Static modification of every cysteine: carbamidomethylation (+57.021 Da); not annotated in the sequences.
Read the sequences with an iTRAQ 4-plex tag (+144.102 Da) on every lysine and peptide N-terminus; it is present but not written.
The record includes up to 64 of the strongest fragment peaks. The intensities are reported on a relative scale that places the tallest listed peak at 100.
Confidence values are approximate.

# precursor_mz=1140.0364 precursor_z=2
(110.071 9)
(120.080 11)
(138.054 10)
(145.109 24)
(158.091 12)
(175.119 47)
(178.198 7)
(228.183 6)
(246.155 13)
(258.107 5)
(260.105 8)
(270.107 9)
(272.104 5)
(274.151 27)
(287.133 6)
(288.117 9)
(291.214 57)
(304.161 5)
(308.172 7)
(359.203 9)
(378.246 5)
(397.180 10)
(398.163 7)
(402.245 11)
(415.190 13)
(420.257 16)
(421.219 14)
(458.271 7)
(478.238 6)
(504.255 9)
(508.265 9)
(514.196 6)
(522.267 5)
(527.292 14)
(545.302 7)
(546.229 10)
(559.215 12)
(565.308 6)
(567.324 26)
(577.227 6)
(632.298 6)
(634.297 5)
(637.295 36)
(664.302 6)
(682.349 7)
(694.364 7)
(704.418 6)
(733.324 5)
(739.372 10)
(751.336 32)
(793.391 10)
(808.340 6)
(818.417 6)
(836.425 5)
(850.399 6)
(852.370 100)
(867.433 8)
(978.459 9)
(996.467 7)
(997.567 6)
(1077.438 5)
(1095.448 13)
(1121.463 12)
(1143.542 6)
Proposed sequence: EFTDNINSAFEQGDFEK
Certainty: very high
Monoisotopic mass: 2278.0633 Da; Error: -2.2 ppm; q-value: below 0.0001; Source protein: Iron-sulfur cluster co-chaperone protein HscB (Hscb, Q8K3A0); Residues: 193-209; Neutral mass: 2278.058 Da; Order taken from the database: I6-N7, S8-A9
Fragment ions:
291.214: y1
637.295: b4
751.336: b5
274.151: b1
567.324: y3
145.109: whole tag
420.257: y2
421.219: b2
246.155: a1
402.245: y2-H2O
120.080: imm. F
739.372: y5
504.255: b3-H2O
978.459: b7
867.433: y6
996.467: y7
682.349: y4
850.399: y6-NH3
1143.542: y8
522.267: b3
733.324: b5-H2O

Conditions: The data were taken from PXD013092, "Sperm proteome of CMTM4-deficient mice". Sample source (organism): Mus musculus. Recorded for this sample: material: sperm; itraq mix: Cmtm4 knockout and wild type. The peptides result from digestion with trypsin. The mass spectrometer used for acquisition was Q Exactive.